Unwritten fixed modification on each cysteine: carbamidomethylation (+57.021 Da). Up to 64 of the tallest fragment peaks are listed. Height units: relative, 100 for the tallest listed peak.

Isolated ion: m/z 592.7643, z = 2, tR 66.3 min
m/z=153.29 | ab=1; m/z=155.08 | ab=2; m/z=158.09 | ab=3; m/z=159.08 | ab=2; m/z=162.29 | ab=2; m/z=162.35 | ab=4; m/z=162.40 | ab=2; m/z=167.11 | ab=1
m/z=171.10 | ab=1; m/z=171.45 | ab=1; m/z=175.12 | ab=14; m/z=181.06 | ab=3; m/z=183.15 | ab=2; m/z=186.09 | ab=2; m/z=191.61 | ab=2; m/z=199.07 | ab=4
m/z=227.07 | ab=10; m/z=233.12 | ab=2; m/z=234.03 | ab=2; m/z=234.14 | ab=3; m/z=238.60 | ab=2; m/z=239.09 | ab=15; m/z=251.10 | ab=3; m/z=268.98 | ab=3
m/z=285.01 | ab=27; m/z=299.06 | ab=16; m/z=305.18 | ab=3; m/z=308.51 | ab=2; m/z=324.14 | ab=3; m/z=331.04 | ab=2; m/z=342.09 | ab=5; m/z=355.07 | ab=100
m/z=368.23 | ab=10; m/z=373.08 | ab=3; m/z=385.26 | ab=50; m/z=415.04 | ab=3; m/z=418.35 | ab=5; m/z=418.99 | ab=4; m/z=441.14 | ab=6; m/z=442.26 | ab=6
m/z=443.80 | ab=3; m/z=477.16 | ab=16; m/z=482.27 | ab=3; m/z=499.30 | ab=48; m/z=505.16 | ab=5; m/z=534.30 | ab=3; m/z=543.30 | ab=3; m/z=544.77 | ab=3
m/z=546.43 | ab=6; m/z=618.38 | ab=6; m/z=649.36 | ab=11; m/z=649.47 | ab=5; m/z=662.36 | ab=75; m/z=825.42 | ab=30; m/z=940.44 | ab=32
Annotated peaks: y1-NH3 = 158.09, y1 = 175.12, b2-H2O = 227.07, b3-H2O = 342.09, y3-NH3 = 368.23, y3 = 385.26, y4-NH3 = 482.27, y4 = 499.30, b4-H2O = 505.16, y5 = 662.36, y6 = 825.42, y7 = 940.44
Possible sequences:
  EDDYYNPLR 0.99
Modifications: none
Calculated monoisotopic mass: 1183.5146 Da
Share of listed intensity explained: 49%
Bonds covered: 6 of 8
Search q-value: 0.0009
Protein: Neurosecretory protein VGF (vgf, A0A6P6PP39)
Measured neutral mass: 1183.514 Da
Stretches of unproven order: E1-D2, P7-L8

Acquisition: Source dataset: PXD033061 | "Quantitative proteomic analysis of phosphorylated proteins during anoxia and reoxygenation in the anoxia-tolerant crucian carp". This sample is of Carassius carassius origin. Sample details: material: brain; extract: phosphopeptides (TiO2 enrichment). The peptides result from digestion with trypsin. The instrument used was Q Exactive.